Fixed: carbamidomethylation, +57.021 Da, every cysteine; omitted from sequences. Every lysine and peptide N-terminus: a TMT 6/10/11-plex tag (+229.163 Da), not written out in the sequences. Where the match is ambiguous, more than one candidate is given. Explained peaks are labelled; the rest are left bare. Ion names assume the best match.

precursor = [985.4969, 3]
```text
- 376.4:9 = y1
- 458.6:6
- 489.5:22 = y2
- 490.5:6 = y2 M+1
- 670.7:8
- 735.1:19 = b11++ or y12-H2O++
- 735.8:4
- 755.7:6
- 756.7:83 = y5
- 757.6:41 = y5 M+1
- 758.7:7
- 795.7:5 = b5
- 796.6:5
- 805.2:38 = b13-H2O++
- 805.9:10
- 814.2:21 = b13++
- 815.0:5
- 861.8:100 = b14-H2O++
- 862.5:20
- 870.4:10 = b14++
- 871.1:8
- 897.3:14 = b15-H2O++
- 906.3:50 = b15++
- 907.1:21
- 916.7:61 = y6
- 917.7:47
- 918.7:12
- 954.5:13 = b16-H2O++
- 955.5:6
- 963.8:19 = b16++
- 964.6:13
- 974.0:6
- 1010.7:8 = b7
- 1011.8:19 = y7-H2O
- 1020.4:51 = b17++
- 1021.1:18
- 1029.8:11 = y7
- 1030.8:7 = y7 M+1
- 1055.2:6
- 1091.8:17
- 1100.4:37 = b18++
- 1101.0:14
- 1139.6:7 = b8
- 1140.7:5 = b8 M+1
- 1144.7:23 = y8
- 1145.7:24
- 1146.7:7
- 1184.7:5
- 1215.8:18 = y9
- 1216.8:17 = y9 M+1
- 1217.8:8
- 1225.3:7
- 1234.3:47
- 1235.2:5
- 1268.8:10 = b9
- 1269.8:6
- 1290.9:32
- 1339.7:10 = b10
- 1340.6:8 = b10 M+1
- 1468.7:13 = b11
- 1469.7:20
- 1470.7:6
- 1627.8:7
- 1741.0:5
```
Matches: {"TSTEM(ox)SQEEAEGTLADLCPAVLK": 0.99}
Precursor error: +0.8 ppm | Matched intensity: 64% | Backbone bonds with an ion: 14 of 22 | Protein's organism: Mus musculus | Measured neutral mass: 2953.469 Da | Residues whose order the peaks leave open: T1-M5, S6-Q7, G12-T13, P19-V21

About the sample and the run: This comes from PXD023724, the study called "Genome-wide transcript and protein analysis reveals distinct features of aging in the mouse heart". Sample from Mus musculus. Cross-sectional aging study of hearts from genetically diverse Diversity Outbred mice at 6, 12 and 18 months of age, combining transcriptome and TMT proteome data to find age-related changes and genetic loci modulating them. Ten mice of mixed age and sex were labelled per TMT 10-plex batch, and each batch was fractionated. Sample details: strain: Diversity Outbred; material: heart; mixed in run: 10 mice of ages 6, 12 and 18 months, both sexes. Peptides were generated by digestion with trypsin. These are CID spectra acquired on Orbitrap Fusion. The fragment scans are low resolution (about ±0.5 m/z).